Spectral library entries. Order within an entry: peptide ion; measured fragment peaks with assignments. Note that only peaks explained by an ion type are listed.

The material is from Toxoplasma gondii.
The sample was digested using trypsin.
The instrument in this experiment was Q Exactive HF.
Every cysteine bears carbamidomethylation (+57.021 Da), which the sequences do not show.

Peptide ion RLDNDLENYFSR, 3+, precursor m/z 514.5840
[120.0807, 21%] immonium F
[136.0759, 57%] immonium Y
[262.1505, 9%] y2
[385.2166, 10%] b3
[409.2185, 19%] y3
[499.2609, 9%] b4
[572.2829, 20%] y4
[614.2889, 100%] b5
[686.3215, 32%] y5
[727.3746, 20%] b6
[798.3421, 12%] y6-NH3
[815.3676, 18%] y6
[856.4089, 8%] b7
[942.4600, 7%] a8
[970.4560, 12%] b8
Match probability: 0.99

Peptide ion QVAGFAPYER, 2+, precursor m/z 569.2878
[84.0447, 5%] immonium E-H2O
[101.0709, 10%] a1
[102.0547, 6%] immonium E
[120.0805, 14%] immonium F
[175.1185, 25%] y1
[200.1387, 49%] a2
[210.1238, 20%] b2-H2O
[211.1083, 5%] b2-NH3
[228.1337, 14%] b2
[276.1320, 8%] int(AGF)
[281.1593, 9%] b3-H2O
[282.1435, 25%] b3-NH3
[339.1656, 22%] b4-NH3
[547.2488, 9%] y4-NH3
[560.2803, 29%] prec-H2O++
[564.2769, 63%] y4
[635.3143, 54%] y5
[782.3781, 15%] y6
[839.4025, 45%] y7
[910.4376, 100%] y8
Match probability: 0.99

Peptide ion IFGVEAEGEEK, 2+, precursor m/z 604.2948
[86.0967, 100%] immonium L/I
[120.0808, 66%] immonium F
[129.1023, 20%] y1-H2O
[233.1653, 64%] a2
[318.1808, 23%] b3
[662.2993, 25%] y6
[773.3335, 20%] y7-H2O
[791.3420, 28%] y7
[947.4244, 77%] y9
Match probability: 0.99

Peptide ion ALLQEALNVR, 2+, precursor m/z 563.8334
[86.0969, 100%] immonium L/I
[101.0714, 11%] immonium Q
[157.1338, 48%] a2
[185.1282, 44%] b2
[242.1502, 15%] int(LQ)
[388.2269, 10%] y3
[406.2248, 11%] y7-H2O++
[501.3106, 21%] y4
[572.3527, 40%] y5
[701.3934, 72%] y6
[812.4230, 20%] y7-NH3
[829.4497, 54%] y7
[942.5266, 26%] y8
Match probability: 0.99